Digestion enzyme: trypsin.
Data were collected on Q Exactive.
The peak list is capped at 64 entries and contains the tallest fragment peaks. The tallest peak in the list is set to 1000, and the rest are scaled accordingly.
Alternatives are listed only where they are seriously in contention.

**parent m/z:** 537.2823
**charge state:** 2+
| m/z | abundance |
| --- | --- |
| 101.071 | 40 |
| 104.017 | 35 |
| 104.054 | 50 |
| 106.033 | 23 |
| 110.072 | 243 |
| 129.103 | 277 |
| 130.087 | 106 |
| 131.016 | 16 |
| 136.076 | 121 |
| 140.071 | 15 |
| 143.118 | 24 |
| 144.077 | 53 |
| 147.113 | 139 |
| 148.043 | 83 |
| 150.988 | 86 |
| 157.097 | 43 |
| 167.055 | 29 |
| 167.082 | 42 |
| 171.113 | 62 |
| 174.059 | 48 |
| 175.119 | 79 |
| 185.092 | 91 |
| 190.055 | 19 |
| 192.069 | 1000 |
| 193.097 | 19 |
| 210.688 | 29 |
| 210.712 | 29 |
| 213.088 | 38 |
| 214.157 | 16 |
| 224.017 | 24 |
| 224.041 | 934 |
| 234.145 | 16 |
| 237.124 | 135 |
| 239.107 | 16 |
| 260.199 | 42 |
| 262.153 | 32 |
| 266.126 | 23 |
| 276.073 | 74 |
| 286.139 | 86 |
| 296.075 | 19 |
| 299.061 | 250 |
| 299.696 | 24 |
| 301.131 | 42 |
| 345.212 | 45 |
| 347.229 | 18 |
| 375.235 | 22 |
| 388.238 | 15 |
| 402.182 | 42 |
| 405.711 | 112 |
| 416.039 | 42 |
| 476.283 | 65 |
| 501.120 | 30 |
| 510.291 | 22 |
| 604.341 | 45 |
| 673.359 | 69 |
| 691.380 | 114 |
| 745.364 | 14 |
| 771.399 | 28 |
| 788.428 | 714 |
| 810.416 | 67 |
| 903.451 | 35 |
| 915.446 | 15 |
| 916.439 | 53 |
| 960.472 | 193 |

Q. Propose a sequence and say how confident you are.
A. IGDPSQTISR, 99%

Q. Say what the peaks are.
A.
y7	788.428
y9	960.472
y6	691.380
b3	286.139
y1	175.119
y6-H2O	673.359
y4	476.283
b2	171.113
y5	604.341
immonium Q	101.071
y8	903.451
y2	262.153
y7-NH3	771.399
a2	143.118
y3	375.235

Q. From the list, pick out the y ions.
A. y1, y2, y3, y4, y5, y6, y7, y8 and y9.